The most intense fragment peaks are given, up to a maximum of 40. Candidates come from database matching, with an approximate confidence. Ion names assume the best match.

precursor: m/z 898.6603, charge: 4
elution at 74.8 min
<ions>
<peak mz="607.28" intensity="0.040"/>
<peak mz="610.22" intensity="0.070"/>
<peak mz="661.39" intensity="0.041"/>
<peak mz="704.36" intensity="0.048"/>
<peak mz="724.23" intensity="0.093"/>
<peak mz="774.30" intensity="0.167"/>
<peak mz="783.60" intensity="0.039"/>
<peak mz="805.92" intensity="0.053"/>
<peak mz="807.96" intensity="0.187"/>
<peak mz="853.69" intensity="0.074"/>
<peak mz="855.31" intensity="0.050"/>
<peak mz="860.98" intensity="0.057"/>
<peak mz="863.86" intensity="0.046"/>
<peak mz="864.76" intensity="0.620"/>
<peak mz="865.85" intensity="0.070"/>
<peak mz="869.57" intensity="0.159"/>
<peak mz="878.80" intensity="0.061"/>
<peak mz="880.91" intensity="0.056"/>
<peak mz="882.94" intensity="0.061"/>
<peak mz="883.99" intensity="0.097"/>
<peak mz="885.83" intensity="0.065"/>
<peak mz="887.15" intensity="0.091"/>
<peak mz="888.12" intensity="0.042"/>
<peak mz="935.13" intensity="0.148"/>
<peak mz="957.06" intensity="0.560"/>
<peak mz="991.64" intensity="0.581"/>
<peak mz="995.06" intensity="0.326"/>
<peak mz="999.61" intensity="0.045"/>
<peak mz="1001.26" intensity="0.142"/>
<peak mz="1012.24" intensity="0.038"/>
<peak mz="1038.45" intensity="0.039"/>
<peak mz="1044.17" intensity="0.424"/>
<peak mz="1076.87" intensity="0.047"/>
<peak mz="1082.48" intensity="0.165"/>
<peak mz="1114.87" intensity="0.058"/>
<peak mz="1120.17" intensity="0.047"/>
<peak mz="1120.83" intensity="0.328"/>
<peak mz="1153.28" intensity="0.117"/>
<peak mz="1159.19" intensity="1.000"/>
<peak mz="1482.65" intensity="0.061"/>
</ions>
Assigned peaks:
1159.19 b29+++
864.76 b22+++
991.64 b16++
957.06 b24+++
1044.17 b26+++
1120.83 b28+++
995.06 b25+++
807.96 b20+++
774.30 b19+++
1082.48 b27+++
935.13 b15++ or y16-H2O++
1001.26 y8
724.23 y6
887.15 y7
610.22 y5
1482.65 y13
805.92 y14++
888.12 y7 M+1
Proposed peptide: LSNPHHYEFDM(ox)FGNYIKPLTGINYNFDDDV
ID confidence: firm
Other candidates: none
PTMs: oxidation on M11; Theoretical neutral mass: 3590.6089 Da; Error: +0.9 ppm; Explained intensity: 79%; Bond coverage: 12 of 29; Order not shown by the fragments: L1-I16, P18-L19, G21-I22

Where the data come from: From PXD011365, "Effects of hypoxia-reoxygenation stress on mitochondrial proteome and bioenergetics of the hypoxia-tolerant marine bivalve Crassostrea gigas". Species sampled: Magallana gigas. The sample: material: gill mitochondria. The sample was digested using trypsin. The fragments were produced by CID. MS2 resolution: low (0.5 m/z tolerance).